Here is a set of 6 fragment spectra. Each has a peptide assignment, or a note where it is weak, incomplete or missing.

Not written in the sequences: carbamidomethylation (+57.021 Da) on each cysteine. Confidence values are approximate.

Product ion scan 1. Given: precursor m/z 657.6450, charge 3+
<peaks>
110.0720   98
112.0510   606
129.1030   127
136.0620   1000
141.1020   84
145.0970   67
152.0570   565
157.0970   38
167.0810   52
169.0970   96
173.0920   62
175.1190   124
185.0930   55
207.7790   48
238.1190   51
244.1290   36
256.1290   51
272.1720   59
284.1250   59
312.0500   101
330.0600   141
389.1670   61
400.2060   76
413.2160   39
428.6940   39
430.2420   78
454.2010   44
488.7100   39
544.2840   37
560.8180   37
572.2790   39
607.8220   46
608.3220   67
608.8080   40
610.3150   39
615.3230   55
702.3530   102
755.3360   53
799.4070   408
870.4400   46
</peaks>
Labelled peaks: 175.12 y_1, 238.12 internal-APS-H2O, 256.13 internal-APS, 400.21 y_8(2+), 413.22 y_4-NH3, 428.69 b_8(2+), 430.24 y_4, 544.28 y_5, 615.32 y_6, 702.35 y_7, 755.34 b_7, 799.41 y_8, 870.44 y_9
Peptide call: KLSSS(+79.97)TATSSAAPSANPSAR, unlikely, 25%; or KLSS(+79.97)STATSSAAPSANPSAR, unlikely, 25%; or KLS(+79.97)SSTATSSAAPSANPSAR, unlikely, 20%; or KLSSST(+79.97)ATSSAAPSANPSAR, unlikely, 10%
The fragments leave the site open.
Protein match: Phosphopantothenate-cysteine ligase (NCU09090, V5IRB7)
Protein's organism: Neurospora crassa

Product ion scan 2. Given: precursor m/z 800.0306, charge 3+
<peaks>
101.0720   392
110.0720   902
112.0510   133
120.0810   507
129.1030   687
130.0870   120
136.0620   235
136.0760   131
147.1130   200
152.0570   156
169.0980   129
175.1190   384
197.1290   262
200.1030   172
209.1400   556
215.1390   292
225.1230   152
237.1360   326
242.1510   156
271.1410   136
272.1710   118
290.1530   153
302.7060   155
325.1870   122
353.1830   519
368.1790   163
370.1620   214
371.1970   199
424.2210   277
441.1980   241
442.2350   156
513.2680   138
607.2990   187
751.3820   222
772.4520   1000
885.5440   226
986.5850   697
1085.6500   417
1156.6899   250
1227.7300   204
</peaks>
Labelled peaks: 110.07 imm H, 175.12 y_1, 209.14 a_2, 237.14 b_2, 368.18 b_3
Peptide call: HVMTSIGEKLT(+79.97)DDEVDEMIR, unlikely, 20%; or HVMTS(+79.97)IGEKLTDDEVDEMIR, unlikely, 15%; or HVMT(+79.97)SIGEKLTDDEVDEMIR, unlikely, 10%
The fragments leave the site open.

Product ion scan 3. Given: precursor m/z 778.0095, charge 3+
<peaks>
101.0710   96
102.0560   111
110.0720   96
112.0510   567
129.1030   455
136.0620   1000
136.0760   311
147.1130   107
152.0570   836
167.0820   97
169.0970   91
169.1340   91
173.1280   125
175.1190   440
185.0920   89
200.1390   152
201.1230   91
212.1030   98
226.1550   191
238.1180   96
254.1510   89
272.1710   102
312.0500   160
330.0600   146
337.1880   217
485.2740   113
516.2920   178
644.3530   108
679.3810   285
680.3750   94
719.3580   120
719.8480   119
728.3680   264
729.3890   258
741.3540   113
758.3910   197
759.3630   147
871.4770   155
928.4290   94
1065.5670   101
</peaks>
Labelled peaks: 101.07 imm Q, 136.08 imm Y, 175.12 y_1, 516.29 y_5, 644.35 y_6, 741.35 y_7-NH3, 758.39 y_7, 871.48 y_8
Peptide call: SSTAS(+79.97)PASTQAGDGYLNQGAVNR, unlikely, 30%; or S(+79.97)STASPASTQAGDGYLNQGAVNR, unlikely, 15%; or SS(+79.97)TASPASTQAGDGYLNQGAVNR, unlikely, 5%; or SSTASPASTQAGDGY(+79.97)LNQGAVNR, unlikely, 5%
The fragments leave the site open.

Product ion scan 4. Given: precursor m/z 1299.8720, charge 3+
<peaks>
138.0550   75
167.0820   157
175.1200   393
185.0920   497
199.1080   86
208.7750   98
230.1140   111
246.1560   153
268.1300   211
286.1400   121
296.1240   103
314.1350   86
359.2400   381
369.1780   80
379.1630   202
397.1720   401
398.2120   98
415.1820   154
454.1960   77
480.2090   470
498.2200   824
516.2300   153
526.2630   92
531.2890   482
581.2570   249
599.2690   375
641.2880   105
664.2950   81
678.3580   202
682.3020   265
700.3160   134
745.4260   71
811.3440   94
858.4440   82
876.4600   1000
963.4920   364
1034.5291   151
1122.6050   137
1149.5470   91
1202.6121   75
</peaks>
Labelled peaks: 175.12 y_1, 185.09 a_2, 199.11 internal-PT, 246.16 y_2, 286.14 a_3, 296.12 b_3-H2O, 314.14 b_3, 359.24 y_3, 397.17 b_4-H2O, 415.18 b_4, 498.22 b_5-H2O, 516.23 b_5, 526.26 internal-PTAQQ, 531.29 y_5, 599.27 b_6-H2O, 641.29 internal-PTAQQD, 678.36 y_6, 700.32 b_7-H2O, 858.44 y_8-H2O, 876.46 y_8, 963.49 y_9, 1034.53 y_10, 1149.55 y_11
Peptide call: (-17.03)-QTTTTTTEPTAQQDQESNDNNDDDDDASPTFGDLAR, probable, 90%
Intensity explained: 72%
Backbone bonds with an ion: 12 of 35
Protein match: Small-subunit processome Utp12 domain-containing protein (NCU08421, Q7SBY7)
Protein's organism: Neurospora crassa

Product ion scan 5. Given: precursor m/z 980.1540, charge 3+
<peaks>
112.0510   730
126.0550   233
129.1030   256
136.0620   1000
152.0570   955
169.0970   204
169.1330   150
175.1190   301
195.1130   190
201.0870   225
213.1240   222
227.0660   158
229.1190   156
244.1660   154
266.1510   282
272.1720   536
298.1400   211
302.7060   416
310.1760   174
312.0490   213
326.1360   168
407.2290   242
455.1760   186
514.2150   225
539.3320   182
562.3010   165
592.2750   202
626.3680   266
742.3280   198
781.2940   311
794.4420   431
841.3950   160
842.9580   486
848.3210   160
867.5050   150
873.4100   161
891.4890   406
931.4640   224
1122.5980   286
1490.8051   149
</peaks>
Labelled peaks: 175.12 y_1, 266.15 internal-PPA, 272.17 y_2, 539.33 y_5, 562.30 internal-PPPAAQ, 626.37 y_6, 794.44 y_15(2+), 842.96 y_16(2+), 848.32 b_8-H2O, 867.51 y_8, 891.49 y_17(2+), 1490.81 y_14
Peptide call: ASS(+79.97)PVQESPPPPPPPAAQQQQISGPIPR, possible, 45%; or ASSPVQES(+79.97)PPPPPPPAAQQQQISGPIPR, unlikely, 30%; or AS(+79.97)SPVQESPPPPPPPAAQQQQISGPIPR, unlikely, 10%
The fragments leave the site open.
Protein match: Kinetochore protein mis13 (NCU01344, Q1K7T2)
Protein's organism: Neurospora crassa

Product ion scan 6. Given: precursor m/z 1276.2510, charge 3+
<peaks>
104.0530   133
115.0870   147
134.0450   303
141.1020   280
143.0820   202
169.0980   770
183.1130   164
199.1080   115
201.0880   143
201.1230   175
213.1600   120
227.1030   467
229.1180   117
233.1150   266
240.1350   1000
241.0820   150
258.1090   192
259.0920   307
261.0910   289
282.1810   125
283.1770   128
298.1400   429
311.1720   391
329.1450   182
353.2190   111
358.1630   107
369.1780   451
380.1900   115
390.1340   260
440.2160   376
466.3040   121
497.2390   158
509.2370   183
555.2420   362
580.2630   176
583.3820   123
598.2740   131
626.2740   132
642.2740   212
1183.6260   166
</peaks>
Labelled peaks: 104.05 imm M, 134.05 y_1, 213.16 b_2, 233.12 y_2, 282.18 b_3-H2O, 583.38 b_6, 1183.63 b_11
Peptide call: LVSLGLNLDEEPEAAADAPAAAEGTPAAETGDSAMEEVD, possible, 60%

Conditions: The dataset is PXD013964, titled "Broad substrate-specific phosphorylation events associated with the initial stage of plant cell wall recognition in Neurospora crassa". Organism(s): Neurospora crassa. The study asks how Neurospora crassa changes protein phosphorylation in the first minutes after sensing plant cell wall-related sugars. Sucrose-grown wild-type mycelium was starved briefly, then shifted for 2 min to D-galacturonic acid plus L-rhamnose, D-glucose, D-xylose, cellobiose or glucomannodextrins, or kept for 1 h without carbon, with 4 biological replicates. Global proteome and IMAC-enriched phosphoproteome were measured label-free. Protease for the digest: trypsin. Instrument used: Q Exactive.